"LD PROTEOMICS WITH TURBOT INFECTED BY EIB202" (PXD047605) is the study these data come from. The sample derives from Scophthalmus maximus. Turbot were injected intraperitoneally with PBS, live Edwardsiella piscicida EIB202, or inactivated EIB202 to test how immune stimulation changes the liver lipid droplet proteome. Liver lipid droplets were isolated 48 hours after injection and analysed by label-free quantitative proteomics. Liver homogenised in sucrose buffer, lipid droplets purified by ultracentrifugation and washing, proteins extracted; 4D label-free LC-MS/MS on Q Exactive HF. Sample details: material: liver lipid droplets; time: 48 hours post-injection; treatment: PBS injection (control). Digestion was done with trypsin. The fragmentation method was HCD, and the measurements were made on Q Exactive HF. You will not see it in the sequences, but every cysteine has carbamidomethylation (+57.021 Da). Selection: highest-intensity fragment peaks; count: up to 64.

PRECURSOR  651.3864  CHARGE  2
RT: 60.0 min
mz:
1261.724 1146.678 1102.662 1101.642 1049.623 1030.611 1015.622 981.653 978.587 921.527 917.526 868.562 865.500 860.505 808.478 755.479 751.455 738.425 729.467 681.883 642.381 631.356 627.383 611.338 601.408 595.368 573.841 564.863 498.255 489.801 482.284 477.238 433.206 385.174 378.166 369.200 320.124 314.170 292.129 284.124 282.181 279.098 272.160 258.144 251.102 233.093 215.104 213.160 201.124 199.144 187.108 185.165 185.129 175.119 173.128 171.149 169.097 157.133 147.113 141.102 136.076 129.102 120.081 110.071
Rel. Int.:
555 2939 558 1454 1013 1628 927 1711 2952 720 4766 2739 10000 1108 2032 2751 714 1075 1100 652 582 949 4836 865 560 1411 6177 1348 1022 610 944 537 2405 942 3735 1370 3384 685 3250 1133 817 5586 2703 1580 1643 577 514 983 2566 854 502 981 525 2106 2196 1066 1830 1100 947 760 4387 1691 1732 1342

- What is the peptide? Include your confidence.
  SLALGMQTLIVR
P(correct): 0.99

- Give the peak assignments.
  917.526,y8
272.160,b3
201.124,b2
173.128,a2
175.119,y1
1030.611,y9
1101.642,y10
860.505,y7
729.467,y6
642.381,precursor-H2O^2
601.408,y5
Likely interfering peptide: YDVVLTDPAIGGGVLLGHR, charge 3, m/z 651.36; its peaks: b2 279.098, y3 369.200, b3 378.166, b4 477.238, y4 482.284, y5 595.368, y7 751.455, y8 808.478, y9 865.500, y10 978.587, y11 1049.623, y12 1146.678